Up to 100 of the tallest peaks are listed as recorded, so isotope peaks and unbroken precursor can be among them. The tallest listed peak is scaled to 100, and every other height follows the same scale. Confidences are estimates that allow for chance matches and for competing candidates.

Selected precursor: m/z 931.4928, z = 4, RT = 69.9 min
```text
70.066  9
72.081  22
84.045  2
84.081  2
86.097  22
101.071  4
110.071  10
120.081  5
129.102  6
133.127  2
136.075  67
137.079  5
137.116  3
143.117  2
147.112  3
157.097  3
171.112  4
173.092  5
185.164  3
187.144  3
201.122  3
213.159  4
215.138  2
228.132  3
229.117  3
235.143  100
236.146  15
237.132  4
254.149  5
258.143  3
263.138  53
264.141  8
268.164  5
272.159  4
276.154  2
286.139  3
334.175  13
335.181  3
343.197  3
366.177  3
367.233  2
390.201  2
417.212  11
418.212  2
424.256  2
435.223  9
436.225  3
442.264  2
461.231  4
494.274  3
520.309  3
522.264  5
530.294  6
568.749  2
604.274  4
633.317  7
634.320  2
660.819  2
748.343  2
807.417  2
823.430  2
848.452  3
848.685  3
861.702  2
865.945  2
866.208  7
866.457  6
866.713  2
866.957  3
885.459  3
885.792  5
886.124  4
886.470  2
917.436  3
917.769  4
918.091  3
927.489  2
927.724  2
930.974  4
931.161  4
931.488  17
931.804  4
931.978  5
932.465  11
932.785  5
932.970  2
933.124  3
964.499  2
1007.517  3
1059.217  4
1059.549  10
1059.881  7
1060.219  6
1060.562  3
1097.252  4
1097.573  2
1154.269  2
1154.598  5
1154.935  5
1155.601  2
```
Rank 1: YVATLGVEVHPLVFHTNRGPIKFNVWDTAGQEK (very likely, 90%)
Calculated mass: 3721.9369 Da | Precursor mass error: +1.4 ppm | Organism: Homo sapiens | Measured neutral mass: 3721.942 Da | Stretches of unproven order: Y1-V2, G6-H10, P11-W26, T28-A29, G30-Q31
What each peak is:
* 70.066 = immonium P
* 72.081 = immonium V
* 84.045 = immonium E-H2O
* 84.081 = immonium K-NH3
* 86.097 = immonium L/I
* 101.071 = immonium Q
* 110.071 = immonium H
* 120.081 = immonium F
* 129.102 = y1-H2O
* 136.075 = immonium Y
* 137.079 = immonium Y M+1
* 143.117 = int VA-CO
* 147.112 = y1
* 157.097 = int GV
* 171.112 = int VA
* 173.092 = int AT
* 185.164 = int LV-CO
* 187.144 = int TL-CO
* 201.122 = int VE-CO
* 213.159 = int LV
* 215.138 = int TL
* 229.117 = int VE
* 235.143 = a2
* 236.146 = a2 M+1
* 237.132 = int VH
* 254.149 = int VAT-H2O
* 258.143 = y2-H2O
* 263.138 = b2
* 264.141 = b2 M+1
* 268.164 = int GPI
* 272.159 = int VAT
* 276.154 = y2
* 286.139 = int GVE
* 334.175 = b3
* 335.181 = b3 M+1
* 343.197 = int ATLG
* 366.177 = int EVH
* 417.212 = b4-H2O
* 418.212 = b4-H2O M+1
* 435.223 = b4
* 436.225 = b4 M+1
* 461.231 = y4
* 530.294 = b5-H2O
* 633.317 = y6
* 634.320 = y6 M+1
* 748.343 = y7
* 885.459 = y23+++
* 885.792 = y23+++ M+1
* 886.124 = y23+++ M+2
* 931.488 = parent++++
* 1059.217 = y28+++
* 1059.549 = y28+++ M+1
* 1059.881 = y28+++ M+2
* 1060.219 = y28+++ M+3
* 1154.269 = y31+++
* 1154.598 = y31+++ M+1
* 1154.935 = y31+++ M+2

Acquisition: Sample source (organism): Homo sapiens. Recorded for this sample: strain: U2OS; material: cells; method: SILAC labelling, Q Exactive. Protease for the digest: trypsin. Ion dissociation was performed by HCD.